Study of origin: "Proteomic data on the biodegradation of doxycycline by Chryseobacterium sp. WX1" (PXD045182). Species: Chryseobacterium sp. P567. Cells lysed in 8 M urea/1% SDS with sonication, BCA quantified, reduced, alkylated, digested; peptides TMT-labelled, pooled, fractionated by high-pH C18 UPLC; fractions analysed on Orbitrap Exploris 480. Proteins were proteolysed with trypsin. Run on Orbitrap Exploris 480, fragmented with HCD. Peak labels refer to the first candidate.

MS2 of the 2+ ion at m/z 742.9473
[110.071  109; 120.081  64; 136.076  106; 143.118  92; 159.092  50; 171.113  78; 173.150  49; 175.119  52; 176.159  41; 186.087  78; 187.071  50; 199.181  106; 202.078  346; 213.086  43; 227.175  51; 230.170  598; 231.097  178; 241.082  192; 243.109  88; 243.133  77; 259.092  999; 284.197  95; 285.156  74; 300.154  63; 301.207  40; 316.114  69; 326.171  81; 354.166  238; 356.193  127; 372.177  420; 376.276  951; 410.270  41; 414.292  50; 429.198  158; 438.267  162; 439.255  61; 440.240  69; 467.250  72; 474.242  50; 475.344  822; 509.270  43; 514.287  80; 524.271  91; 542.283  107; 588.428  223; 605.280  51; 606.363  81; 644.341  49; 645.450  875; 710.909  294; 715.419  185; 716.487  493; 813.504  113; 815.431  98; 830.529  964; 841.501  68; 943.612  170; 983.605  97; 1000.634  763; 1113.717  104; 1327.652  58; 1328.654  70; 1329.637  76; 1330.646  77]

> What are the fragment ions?
m/z 259.092: b2
m/z 830.529: y6
m/z 376.276: y1
m/z 645.450: y4
m/z 475.344: y2
m/z 1000.634: y8
m/z 230.170: cleaved tag
m/z 716.487: y5
m/z 372.177: b3
m/z 354.166: b3-H2O
m/z 588.428: y3
m/z 241.082: b2-H2O
m/z 231.097: a2
m/z 943.612: y7
m/z 356.193: GINA internal
m/z 813.504: y6-NH3
m/z 542.283: b5
m/z 199.181: LI-CO internal
m/z 1113.717: y9
m/z 983.605: y8-NH3
m/z 284.197: LIG internal
m/z 143.118: IG-CO internal
m/z 524.271: b5-H2O
m/z 243.109: NAG internal
m/z 514.287: a5
m/z 186.087: NA internal
m/z 171.113: IG internal
m/z 243.133: EL internal
m/z 285.156: GIN internal
m/z 467.250: b4-H2O
m/z 227.175: LI internal

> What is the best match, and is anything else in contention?
EELIGINAGIVK(+229.16)
Estimated confidence: firm

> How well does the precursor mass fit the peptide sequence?
With a calculated m/z of 742.9479, the error comes to -0.8 ppm.

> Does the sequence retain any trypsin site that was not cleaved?
No missed cleavages.

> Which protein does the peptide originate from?
Malate dehydrogenase (EG352_09885, A0A1Z3W3L9, Chryseobacterium indologenes), residues 89 to 100; it is shared, with other genes numbering 3.

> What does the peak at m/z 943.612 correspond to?
That's y7 at m/z 943.612, in other words the last 7 residues (INAGIVK), charge 1+.